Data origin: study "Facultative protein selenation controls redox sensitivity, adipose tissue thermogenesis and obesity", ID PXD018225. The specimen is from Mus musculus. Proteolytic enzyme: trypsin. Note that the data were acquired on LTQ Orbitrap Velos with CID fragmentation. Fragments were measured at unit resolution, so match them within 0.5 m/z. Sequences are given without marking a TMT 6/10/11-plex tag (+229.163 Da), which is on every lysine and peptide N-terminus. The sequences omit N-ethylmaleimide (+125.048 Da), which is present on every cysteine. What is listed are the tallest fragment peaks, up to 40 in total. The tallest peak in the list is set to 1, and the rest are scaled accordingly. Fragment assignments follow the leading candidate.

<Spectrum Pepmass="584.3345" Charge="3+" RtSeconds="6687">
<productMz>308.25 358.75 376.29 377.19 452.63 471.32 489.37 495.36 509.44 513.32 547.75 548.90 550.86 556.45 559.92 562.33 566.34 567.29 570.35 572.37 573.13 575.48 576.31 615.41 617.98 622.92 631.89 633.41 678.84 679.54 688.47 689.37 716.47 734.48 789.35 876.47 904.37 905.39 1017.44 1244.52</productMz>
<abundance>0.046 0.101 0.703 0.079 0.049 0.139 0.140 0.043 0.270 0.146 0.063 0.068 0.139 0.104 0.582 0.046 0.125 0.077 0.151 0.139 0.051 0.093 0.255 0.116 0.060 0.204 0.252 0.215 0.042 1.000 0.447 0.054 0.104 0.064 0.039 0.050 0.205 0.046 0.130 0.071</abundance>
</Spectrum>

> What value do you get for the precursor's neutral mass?
Mass (neutral) 1749.982 Da, computed as (m/z − 1.00728) × 3.

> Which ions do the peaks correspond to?
y5-H2O++ (358.75), y1 (376.29), y1 M+1 (377.19), b5++ (452.63), y2-H2O (471.32), y2 (489.37), b6++ (509.44), b7-H2O++ (550.86), b7++ (559.92), y3 (576.31), y4-H2O (615.41), b9-H2O++ (622.92), b9++ (631.89), y4 (633.41), b10-H2O++ (679.54), b10++ (688.47), y5-H2O (716.47), y5 (734.48), b4 (789.35), b5 (904.37), b5 M+1 (905.39), b6 (1017.44), b9-H2O (1244.52)

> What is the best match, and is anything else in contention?
* CFIADITGSLK [almost certain, 99%]